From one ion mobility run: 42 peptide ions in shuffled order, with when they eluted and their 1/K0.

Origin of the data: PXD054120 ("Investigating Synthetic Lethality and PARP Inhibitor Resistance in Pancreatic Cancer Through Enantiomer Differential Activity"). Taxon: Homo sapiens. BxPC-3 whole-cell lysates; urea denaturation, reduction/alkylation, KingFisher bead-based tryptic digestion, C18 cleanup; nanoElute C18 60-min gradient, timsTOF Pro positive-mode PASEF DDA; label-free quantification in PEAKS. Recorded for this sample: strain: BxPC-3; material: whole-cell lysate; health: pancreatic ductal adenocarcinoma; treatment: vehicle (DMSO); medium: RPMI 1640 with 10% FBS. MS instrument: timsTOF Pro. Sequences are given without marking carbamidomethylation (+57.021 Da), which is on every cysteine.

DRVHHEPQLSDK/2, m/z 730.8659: 11.2 min, 1/K0 0.983
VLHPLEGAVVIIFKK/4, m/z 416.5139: 39.9 min, 1/K0 0.770
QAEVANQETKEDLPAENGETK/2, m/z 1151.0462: 19.8 min, 1/K0 1.219
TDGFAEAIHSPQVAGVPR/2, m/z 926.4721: 32.7 min, 1/K0 1.149
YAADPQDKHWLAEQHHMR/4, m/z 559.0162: 18.7 min, 1/K0 0.830
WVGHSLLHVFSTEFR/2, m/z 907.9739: 41.4 min, 1/K0 1.163
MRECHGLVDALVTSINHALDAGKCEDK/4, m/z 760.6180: 45.6 min, 1/K0 0.986
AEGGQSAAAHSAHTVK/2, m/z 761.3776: 7.4 min, 1/K0 1.121
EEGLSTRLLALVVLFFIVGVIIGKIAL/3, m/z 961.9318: 58.9 min, 1/K0 1.190
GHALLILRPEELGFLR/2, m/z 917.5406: 43.9 min, 1/K0 1.180
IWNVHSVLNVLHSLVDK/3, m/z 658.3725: 53.7 min, 1/K0 0.931
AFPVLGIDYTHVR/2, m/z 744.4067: 39.7 min, 1/K0 1.075
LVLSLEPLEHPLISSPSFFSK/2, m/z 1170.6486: 53.6 min, 1/K0 1.325
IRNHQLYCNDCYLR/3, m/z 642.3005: 20.6 min, 1/K0 0.864
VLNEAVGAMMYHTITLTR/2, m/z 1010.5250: 44.2 min, 1/K0 1.287
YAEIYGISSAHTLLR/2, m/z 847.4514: 36.1 min, 1/K0 1.161
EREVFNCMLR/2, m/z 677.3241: 26.8 min, 1/K0 0.942
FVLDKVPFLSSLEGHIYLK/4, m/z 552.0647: 52.6 min, 1/K0 0.868
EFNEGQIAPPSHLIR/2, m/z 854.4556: 32.1 min, 1/K0 1.090
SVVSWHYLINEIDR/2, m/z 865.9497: 43.8 min, 1/K0 1.110
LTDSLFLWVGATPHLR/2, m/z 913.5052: 49.4 min, 1/K0 1.225
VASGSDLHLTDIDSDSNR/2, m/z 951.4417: 27.7 min, 1/K0 1.134
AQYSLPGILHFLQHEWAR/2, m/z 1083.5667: 53.4 min, 1/K0 1.326
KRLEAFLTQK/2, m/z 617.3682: 19.8 min, 1/K0 0.935
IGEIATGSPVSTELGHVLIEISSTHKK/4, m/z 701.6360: 45.1 min, 1/K0 0.946
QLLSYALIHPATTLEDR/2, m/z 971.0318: 41.0 min, 1/K0 1.230
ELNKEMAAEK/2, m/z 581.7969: 13.5 min, 1/K0 0.896
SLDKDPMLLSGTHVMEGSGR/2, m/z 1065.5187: 31.2 min, 1/K0 1.195
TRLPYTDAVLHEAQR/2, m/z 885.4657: 28.2 min, 1/K0 1.111
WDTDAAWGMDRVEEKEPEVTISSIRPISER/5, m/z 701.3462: 40.8 min, 1/K0 0.994
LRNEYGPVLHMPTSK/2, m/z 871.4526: 25.9 min, 1/K0 1.096
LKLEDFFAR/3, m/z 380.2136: 40.1 min, 1/K0 0.754
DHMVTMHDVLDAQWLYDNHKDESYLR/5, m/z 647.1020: 41.6 min, 1/K0 0.907
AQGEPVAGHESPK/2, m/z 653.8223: 11.7 min, 1/K0 0.937
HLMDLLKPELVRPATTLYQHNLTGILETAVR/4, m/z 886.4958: 50.8 min, 1/K0 1.064
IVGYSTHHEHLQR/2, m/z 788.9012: 13.3 min, 1/K0 1.035
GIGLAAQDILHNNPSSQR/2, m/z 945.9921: 32.5 min, 1/K0 1.185
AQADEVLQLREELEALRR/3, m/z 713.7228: 41.1 min, 1/K0 0.944
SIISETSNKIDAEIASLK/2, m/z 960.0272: 45.5 min, 1/K0 1.184
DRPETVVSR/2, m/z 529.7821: 13.8 min, 1/K0 0.852
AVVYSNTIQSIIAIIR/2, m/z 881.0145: 57.8 min, 1/K0 1.118
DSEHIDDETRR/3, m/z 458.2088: 11.9 min, 1/K0 0.737